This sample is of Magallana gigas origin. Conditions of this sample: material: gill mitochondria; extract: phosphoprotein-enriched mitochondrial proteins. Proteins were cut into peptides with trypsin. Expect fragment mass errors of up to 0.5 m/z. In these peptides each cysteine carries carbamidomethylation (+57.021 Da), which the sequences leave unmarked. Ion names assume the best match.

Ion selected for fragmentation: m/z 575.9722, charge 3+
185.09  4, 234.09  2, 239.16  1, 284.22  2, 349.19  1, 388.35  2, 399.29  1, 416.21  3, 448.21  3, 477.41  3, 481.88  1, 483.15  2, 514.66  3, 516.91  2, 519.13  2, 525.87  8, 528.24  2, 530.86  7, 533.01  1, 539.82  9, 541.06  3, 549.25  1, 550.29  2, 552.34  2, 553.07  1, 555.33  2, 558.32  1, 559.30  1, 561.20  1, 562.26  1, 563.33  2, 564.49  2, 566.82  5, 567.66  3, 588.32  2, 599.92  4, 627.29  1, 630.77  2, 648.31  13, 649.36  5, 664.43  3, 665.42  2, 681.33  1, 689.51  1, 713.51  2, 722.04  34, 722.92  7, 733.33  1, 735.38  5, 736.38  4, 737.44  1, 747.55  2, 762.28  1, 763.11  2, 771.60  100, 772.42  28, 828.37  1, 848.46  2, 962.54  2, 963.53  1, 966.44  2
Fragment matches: 185.09 [b2]; 284.22 [b3]; 448.21 [y4]; 530.86 [b10-H2O++]; 539.82 [b10++]; 550.29 [y10++]; 599.92 [y11++]; 648.31 [y6]; 649.36 [y6 13C]; 664.43 [y12++]; 722.04 [y13++]; 771.60 [y14++]
Proposed peptide: ALVDEVNHSISLVDSK, probability 99%
Molecular formula: C74H124N20O27
Calculated mass: 1724.8945 Da
Precursor error: +0.2 ppm
Matched intensity: 59%
Cleavages seen: 7 of 15
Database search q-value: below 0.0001